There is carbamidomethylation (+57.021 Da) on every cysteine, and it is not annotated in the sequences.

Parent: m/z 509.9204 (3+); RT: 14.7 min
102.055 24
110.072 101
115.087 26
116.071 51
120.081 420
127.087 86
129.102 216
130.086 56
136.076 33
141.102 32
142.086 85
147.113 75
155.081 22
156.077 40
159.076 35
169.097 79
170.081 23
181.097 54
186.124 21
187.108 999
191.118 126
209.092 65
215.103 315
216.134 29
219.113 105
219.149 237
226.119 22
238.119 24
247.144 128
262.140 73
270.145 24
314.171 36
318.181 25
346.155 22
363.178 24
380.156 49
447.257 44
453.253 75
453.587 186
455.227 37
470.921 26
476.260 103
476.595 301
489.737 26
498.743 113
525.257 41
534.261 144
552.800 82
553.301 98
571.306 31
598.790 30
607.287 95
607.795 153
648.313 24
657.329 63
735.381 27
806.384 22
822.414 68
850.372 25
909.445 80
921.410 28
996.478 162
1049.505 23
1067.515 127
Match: DVVFASSSKCGKDK - secure
PTMs: only the fixed ones
Chemical formula: C64H106N18O23S
Monoisotopic mass: 1526.7399 Da
Precursor error: -0.3 ppm
Intensity explained: 69%
Bonds covered: 11 of 13
Species: Homo sapiens
Precursor neutral mass: 1526.739 Da
Residues the ladder does not order: D1-V2, G11-K12
What each peak is: [(120.081, "imm F"), (129.102, "y1-H2O"), (130.086, "y1-NH3"), (147.113, "y1"), (159.076, "AS internal"), (186.124, "GK internal"), (187.108, "a2"), (191.118, "FA-CO internal"), (215.103, "b2"), (216.134, "SK internal"), (219.113, "FA internal"), (219.149, "VF-CO internal"), (247.144, "VF internal"), (262.140, "y2"), (314.171, "b3"), (318.181, "VFA internal"), (346.155, "KCG internal"), (447.257, "y4"), (455.227, "y8^2+"), (489.737, "y9-H2O^2+"), (498.743, "y9^2+"), (525.257, "y10-H2O^2+"), (534.261, "y10^2+"), (598.790, "y11-H2O^2+"), (607.287, "y5"), (607.795, "y11^2+"), (657.329, "y12^2+"), (735.381, "y6"), (822.414, "y7"), (909.445, "y8"), (996.478, "y9"), (1049.505, "y10-H2O"), (1067.515, "y10")]

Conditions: Sample source (organism): Homo sapiens. Recorded for this sample: strain: EBV-transformed B-lymphoblastoid cell line; material: cells; medium: RPMI with 10% fetal calf serum; extract: HLA-DQ bound peptides, anti-DQ affinity purification and acid elution; method: nano-LC C18, Q Exactive data-dependent acquisition, positive mode. Precursor fragmentation: HCD.